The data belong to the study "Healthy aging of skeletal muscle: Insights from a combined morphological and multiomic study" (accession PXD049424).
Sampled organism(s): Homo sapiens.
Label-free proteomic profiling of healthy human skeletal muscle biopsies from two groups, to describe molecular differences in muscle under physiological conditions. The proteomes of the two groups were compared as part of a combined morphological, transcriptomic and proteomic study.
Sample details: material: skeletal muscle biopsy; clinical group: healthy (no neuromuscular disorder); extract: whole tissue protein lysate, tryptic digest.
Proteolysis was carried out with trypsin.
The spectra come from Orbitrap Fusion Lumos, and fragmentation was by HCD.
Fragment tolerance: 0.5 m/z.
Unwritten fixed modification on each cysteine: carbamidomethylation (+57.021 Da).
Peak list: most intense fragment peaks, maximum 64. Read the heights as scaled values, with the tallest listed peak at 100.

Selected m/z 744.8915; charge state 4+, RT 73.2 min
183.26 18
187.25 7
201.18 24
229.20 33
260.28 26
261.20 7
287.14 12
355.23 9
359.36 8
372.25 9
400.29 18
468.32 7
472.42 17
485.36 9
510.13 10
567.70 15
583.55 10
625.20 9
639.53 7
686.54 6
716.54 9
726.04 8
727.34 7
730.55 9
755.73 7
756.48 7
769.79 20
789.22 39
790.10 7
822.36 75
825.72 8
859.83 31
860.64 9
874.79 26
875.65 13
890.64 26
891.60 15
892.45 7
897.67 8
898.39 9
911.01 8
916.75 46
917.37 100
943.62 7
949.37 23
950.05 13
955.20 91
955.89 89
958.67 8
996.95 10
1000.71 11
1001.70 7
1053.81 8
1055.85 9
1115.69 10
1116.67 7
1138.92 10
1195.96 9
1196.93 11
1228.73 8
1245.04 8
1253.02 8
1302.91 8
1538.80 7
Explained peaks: nothing assigned
Assignment: unidentified